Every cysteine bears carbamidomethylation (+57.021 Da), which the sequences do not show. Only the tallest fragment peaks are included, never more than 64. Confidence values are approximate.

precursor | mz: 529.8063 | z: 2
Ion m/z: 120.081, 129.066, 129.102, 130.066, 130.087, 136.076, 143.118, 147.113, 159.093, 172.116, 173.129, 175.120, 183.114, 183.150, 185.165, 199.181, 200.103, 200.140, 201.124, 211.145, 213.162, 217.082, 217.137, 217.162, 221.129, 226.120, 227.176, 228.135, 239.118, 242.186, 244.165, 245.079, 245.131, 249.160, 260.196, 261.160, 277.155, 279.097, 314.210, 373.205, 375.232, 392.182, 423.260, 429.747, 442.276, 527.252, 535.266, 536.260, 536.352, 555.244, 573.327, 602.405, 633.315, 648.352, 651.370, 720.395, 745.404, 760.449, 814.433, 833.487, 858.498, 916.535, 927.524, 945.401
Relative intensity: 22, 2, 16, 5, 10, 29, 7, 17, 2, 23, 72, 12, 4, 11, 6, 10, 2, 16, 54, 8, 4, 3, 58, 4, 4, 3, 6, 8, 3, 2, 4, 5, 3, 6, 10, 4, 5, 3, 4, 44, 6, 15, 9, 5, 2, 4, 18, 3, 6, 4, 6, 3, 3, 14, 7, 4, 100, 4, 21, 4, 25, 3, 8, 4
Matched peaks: {"a_2": 173.129, "y_1": 175.120, "b_2-H2O": 183.114, "internal LP-CO": 183.150, "internal IL-CO": 199.181, "b_2": 201.124, "internal LP": 211.145, "internal IL": 227.176, "b_3": 314.210, "y_6^2": 373.205, "y_3": 375.232, "y_7^2": 429.747, "y_4": 535.266, "y_5": 648.352, "y_6": 745.404}
Call: SILPLCSIR
Confidence in the match: 0.99
Modified residues: only the fixed ones
Chemical formula: C46H83N13O13S
Precursor error: +2.5 ppm
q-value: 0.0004
Precursor neutral mass: 1057.598 Da
Order not shown by the fragments: S1-I2, S7-I8

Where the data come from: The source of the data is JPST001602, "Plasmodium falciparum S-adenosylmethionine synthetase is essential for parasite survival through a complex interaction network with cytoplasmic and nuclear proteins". Experimental condition: organism: Plasmodium falciparum; strain: NF54; extract: streptavidin pull-down of biotinylated proteins; method: nanoLC-MS/MS Orbitrap Exploris 480 DDA positive mode. The proteins underwent trypsin digestion. Fragment ions were generated by HCD.